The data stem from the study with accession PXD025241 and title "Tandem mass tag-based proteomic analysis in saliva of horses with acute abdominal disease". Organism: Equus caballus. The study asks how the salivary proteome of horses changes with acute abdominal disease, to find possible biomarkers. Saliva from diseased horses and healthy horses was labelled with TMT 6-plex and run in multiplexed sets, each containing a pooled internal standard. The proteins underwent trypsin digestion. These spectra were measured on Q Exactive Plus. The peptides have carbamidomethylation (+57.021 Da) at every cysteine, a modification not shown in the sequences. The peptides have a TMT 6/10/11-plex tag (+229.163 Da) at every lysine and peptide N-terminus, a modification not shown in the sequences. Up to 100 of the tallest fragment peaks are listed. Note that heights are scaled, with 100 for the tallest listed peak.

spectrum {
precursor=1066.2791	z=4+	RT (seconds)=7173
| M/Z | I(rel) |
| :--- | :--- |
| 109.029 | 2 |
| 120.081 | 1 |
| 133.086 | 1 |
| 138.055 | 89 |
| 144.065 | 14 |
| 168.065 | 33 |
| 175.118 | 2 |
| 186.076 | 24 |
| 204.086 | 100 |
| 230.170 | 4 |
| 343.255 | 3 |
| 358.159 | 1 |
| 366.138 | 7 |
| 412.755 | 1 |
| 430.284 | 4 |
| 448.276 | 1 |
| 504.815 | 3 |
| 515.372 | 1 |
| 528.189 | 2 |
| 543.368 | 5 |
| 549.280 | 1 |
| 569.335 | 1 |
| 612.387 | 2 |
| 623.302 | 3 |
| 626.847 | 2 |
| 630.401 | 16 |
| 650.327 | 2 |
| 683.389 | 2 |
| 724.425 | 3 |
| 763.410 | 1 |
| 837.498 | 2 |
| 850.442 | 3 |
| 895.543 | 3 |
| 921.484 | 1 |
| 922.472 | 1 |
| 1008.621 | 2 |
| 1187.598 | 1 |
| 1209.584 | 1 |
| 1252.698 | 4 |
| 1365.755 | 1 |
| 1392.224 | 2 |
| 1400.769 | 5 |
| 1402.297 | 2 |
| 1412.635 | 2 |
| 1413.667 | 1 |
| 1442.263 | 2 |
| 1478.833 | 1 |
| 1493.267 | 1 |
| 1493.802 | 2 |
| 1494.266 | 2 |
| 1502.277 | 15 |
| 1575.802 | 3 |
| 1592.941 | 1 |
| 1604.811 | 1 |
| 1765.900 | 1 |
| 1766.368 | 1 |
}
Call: LSLSPPAIEDLLLSSN[Glycan:HexNAc4Hex4]ASLTCTLR as its M+1 isotope [90%]
Molecular formula: C175[13C]4H303N34[15N]O80S
Calculated mass: 4260.0543 Da
Bond coverage: 14 of 23
Neutral mass: 4261.087 Da (M+1 peak)
Residues the ladder does not order: P5-A7, E9-D10, S14-N16, C21-L23
Interpreted peaks:
y1 +R	175.118
y4 +CTL	549.280
y5 +T	650.327
y6 +L	763.410
y7 +S	850.442
y8 +A	921.484
y11 +SSN	1209.584
b1 +L	343.255
b2 +S	430.284
b3 +L	543.368
b4 +S	630.401
b7 +PPA	895.543
b8 +I	1008.621
b10 +ED	1252.698
b4-H2O	612.387
a3	515.372
oxonium HexNAc fragment	138.055
oxonium HexNAc fragment	144.065
oxonium HexNAc-2H2O	168.065
oxonium HexNAc-H2O	186.076
oxonium HexNAc	204.086
oxonium HexHexNAc	366.138
oxonium Hex2HexNAc	528.189
Y0^2	1400.769
Y4^2	1765.900
internal IED	358.159
internal PPAIED	623.302
intact tag	230.170